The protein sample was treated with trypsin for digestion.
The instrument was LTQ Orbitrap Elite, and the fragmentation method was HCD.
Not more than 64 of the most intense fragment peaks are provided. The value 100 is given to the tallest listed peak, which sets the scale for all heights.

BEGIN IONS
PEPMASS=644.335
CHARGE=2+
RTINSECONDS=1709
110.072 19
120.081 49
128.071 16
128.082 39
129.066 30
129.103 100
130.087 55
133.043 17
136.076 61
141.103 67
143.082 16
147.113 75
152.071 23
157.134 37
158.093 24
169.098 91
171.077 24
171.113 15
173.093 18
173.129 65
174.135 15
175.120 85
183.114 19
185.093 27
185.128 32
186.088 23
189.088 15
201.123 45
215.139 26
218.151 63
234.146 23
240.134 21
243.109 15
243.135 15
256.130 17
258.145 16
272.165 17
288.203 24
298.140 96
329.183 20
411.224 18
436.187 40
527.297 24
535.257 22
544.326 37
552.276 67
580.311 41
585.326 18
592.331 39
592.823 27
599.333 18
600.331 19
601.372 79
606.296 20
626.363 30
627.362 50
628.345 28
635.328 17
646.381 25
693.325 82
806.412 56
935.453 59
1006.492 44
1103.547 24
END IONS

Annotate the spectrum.
- 147.113: y1
- 436.187: y3
- 535.257: y4
- 606.296: y5
- 693.325: y6
- 806.412: y7
- 935.453: y8
- 1006.492: y9
- 1103.547: y10
- 552.276: y10 2+
- 185.128: b2
- 129.103: y1-H2O
- 130.087: y1-NH3
- 258.145: y2-H2O
- 157.134: a2
- 635.328: precursor-H2O 2+
- 240.134: internal-APA
- 298.140: internal-PAE
- 411.224: internal-PAEI
- 133.043: Imm-C(cam)

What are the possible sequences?
LAPAEISAVC(cam)EK - 99%